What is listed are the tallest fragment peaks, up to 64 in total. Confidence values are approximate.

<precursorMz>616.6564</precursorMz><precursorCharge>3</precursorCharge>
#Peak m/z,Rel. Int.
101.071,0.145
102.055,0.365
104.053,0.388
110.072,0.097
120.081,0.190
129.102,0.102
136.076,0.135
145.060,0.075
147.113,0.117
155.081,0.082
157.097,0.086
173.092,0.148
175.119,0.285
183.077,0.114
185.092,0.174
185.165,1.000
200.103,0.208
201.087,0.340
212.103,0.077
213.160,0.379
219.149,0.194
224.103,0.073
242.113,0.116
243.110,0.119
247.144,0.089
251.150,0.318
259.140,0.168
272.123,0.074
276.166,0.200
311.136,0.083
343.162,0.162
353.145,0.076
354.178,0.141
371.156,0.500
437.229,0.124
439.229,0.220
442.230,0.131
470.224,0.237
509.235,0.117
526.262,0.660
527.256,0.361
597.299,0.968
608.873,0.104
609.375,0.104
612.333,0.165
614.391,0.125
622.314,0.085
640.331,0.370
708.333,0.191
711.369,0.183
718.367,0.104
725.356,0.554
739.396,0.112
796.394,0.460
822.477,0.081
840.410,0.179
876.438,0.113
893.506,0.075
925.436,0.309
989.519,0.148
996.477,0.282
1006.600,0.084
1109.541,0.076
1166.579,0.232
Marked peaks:
175.119 → y1 +R
276.166 → y2 +T
439.229 → y3 +Y
526.262 → y4 +S
597.299 → y5 +A
725.356 → y6 +Q
796.394 → y7 +A
925.436 → y8 +E
996.477 → y9 +A
1166.579 → y11 +GL
213.160 → b2 +VL
739.396 → b8
259.140 → y2-NH3
509.235 → y4-NH3
708.333 → y6-NH3
354.178 → y6-H2O(2+)
185.165 → a2
129.102 → int VG-CO
145.060 → int SG
157.097 → int VG
173.092 → int AE-CO
183.077 → int AE-H2O
185.092 → int PS
200.103 → int AQ
201.087 → int AE
224.103 → int PSG-H2O
242.113 → int PSG
272.123 → int AEA
343.162 → int GEVG
371.156 → int PSGE
470.224 → int PSGEV
101.071 → imm(Q)
102.055 → imm(E)
136.076 → imm(Y)
Best match: VLPSGEVGLAEAQASYTR [firm, 99%]
Chemical formula: C80H130N22O28
Theoretical neutral mass: 1846.9425 Da
Mass error: +2.6 ppm
Intensity explained: 68%
Backbone bonds with an ion: 12 of 17
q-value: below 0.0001
Source protein: Uncharacterized protein (CHLRE_12g531800v5, A8IVW2)
Location: 360-377
Neutral mass: 1846.947 Da

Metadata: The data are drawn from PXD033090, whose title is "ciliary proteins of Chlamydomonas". Sample source (organism): Chlamydomonas reinhardtii. Experimental condition: strain: 21gr (CC-1690, mt+); genotype: wild type; material: cilia. Protein cleavage by trypsin. Instrument = Q Exactive HF; fragmentation = HCD.